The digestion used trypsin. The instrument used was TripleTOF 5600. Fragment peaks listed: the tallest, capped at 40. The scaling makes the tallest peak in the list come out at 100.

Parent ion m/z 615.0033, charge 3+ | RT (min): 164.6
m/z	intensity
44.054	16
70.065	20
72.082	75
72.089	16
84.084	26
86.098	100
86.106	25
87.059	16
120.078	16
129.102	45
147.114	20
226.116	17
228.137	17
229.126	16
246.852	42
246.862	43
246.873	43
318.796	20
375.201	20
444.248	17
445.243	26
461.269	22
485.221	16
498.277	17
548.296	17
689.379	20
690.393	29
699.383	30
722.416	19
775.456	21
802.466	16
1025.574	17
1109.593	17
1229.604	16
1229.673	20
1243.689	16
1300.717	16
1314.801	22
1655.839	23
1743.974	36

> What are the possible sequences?
VSDKIGVIDNLLDKADK
Reliability: 99%

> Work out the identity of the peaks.
147.11 = y1 +K; 461.27 = y4 +KAD; 689.38 = y6 +LD; 802.47 = y7 +L; 1243.69 = y11; 1300.72 = y12 +G; 1743.97 = y16; 699.38 = b7; 129.10 = y1-H2O; 444.25 = y4-NH3; 72.08 = imm V; 86.10 = imm L/I

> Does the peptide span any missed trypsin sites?
2 missed, following K4 and K14.